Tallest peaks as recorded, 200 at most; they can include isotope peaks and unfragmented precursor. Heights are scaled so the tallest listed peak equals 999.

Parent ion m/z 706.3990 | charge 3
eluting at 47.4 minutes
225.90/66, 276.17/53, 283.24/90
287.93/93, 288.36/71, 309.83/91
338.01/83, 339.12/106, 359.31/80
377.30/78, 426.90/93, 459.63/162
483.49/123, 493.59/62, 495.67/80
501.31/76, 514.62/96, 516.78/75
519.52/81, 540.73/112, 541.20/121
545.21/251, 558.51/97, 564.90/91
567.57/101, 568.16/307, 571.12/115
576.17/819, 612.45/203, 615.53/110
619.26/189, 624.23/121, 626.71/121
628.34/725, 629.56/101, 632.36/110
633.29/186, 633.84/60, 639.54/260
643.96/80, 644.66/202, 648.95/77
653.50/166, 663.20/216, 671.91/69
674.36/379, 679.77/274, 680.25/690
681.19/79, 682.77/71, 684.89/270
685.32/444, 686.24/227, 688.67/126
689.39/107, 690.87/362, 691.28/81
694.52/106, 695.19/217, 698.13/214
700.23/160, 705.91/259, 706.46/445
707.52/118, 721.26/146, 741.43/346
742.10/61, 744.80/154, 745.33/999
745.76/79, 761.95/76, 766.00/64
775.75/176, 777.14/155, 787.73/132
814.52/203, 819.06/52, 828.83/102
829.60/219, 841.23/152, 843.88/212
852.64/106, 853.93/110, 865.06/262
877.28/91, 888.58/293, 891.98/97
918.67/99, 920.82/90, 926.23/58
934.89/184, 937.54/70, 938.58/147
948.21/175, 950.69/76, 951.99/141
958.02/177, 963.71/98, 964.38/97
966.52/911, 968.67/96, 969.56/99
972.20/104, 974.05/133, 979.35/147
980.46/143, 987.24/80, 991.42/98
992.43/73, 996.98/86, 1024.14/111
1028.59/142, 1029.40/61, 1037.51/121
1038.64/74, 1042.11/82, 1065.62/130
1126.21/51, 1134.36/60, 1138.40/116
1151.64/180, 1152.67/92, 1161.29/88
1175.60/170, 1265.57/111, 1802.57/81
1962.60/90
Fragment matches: 288.36 is y2 +LR | 628.34 is y6 | 741.43 is y7 +L | 966.52 is y9 +PQ | 541.20 is y10^2+ +N | 1265.57 is y12 +GQ | 633.29 is y12^2+ | 682.77 is y13^2+ +V | 377.30 is b4^2+ | 1037.51 is b7 +VGQ | 519.52 is b7^2+ | 1151.64 is b8 +N | 576.17 is b8^2+ | 745.33 is b11^2+ +PQL | 829.60 is b13^2+ +PA | 865.06 is b14^2+ +A | 972.20 is b16^2+ +TL | 339.12 is a1 | 426.90 is b5^2+ or y8-NH3^2+ | 680.25 is b10-H2O^2+ or b10-NH3^2+ | 1038.64 is b7 isotope | 1152.67 is b8 isotope
Peptide call: (tmt)-HLSWVGQNPQLPAATLR
Reliability: 99%
Chemical formula: C93[13C]4H154N27[15N]O25; Calculated monoisotopic mass: 2116.1744 Da; Error: +0.3 ppm; Cleavages seen: 10 of 16; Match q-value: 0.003; From protein: Glutathione/L-cysteine transport system ATP-binding/permease protein CydD (cydD, P29018); Taxon: Escherichia coli; Observed mass: 2116.175 Da

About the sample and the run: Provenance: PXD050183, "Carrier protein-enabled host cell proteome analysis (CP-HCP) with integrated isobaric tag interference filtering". The sample material stems from Escherichia coli. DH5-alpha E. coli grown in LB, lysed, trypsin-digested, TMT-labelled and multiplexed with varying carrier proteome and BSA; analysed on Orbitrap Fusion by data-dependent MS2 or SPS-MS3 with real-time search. Sample details: strain: DH5-alpha; material: cell lysate digest; medium: LB broth. Cleaved with trypsin. Precursors were fragmented using CID; instrument: Orbitrap Fusion. Low-resolution MS/MS; allow 0.5 m/z on fragment masses.